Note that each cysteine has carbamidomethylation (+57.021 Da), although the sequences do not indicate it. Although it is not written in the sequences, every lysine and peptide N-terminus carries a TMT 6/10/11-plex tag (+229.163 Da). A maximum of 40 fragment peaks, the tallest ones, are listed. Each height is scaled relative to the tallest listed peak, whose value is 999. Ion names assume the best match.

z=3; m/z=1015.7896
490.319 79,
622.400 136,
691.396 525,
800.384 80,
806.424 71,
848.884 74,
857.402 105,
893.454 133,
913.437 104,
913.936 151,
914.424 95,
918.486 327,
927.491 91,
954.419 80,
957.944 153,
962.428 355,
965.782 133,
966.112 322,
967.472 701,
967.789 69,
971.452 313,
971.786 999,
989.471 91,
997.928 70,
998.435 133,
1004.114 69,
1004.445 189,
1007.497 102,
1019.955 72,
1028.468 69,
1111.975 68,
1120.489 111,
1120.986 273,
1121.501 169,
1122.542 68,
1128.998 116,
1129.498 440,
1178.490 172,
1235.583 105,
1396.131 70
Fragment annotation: 490.319 is y2; 622.400 is b3; 691.396 is y4; 806.424 is y5; 848.884 is b12²⁺; 893.454 is y6; 913.936 is b14-H3PO4²⁺; 1007.497 is y7; 1111.975 is b17-NH3²⁺; 1120.489 is b17²⁺; 1120.986 is b17²⁺ iso1; 1128.998 is b18-H3PO4²⁺; 1235.583 is y9
Sequence: RVHSNSS(ph)NYNNNNNNNSDSNNK
How sure: 0.50
Other candidates: RVHSNS(ph)SNYNNNNNNNSDSNNK 0.30; RVHS(ph)NSSNYNNNNNNNSDSNNK 0.10
The doubt is over which residue is modified.
From protein: histone acetyltransferase (PF3D7_0823300, Q8IB67) | Location: 638-659 | Measured neutral mass: 3044.347 Da

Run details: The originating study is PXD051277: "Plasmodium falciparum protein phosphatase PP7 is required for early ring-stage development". Organism(s): Plasmodium falciparum 3D7. Sample details: strain: 3D7 DiCre PP7-HA:loxP; material: schizonts (saponin-lysed parasite pellet); medium: RPMI 1640 with Albumax II in human erythrocytes; extract: SMOAC phosphopeptide enrichment, basic reversed-phase fractionation; tmt channels: vehicle (DMSO) vs rapamycin-induced PP7 disruption, 5 each; fraction: fraction 4. Proteolysis: trypsin. Mass spectrometer: Orbitrap Eclipse. Fragmentation method: CID.